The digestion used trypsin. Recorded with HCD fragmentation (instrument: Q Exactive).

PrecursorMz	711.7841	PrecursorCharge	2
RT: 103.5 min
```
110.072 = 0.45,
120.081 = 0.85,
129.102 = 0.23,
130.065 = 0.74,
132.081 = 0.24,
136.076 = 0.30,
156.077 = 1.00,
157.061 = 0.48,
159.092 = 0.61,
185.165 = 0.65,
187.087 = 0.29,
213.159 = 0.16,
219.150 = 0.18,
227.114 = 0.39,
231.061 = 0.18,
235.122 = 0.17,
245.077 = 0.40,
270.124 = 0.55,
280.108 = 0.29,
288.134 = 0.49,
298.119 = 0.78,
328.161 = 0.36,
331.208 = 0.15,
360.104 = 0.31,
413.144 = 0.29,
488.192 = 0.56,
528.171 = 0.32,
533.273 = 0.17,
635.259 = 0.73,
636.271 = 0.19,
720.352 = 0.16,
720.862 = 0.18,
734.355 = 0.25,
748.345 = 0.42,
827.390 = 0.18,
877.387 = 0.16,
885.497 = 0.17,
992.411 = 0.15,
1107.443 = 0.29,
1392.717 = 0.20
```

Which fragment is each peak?
110.07	immonium H
120.08	immonium F
156.08	y1
159.09	immonium W
227.11	y2
231.06	internal DD
245.08	internal DE
288.13	a2
298.12	b2-H2O
328.16	y3
360.10	internal DDE
413.14	b3-H2O
488.19	y4
528.17	b4-H2O
635.26	y5
748.35	y6
877.39	y7
992.41	y8
1107.44	y9

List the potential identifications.
EWDDELFC(cam)TAH
Posterior probability: 99%
Also possible: none

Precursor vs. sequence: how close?
The error is -1.5 ppm relative to the theoretical m/z of 711.7852.

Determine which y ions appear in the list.
y1, y2, y3, y4, y5, y6, y7, y8 and y9.

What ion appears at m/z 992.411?
m/z 992.411 = y8; the last 8 residues (DELFCTAH), charge 1+.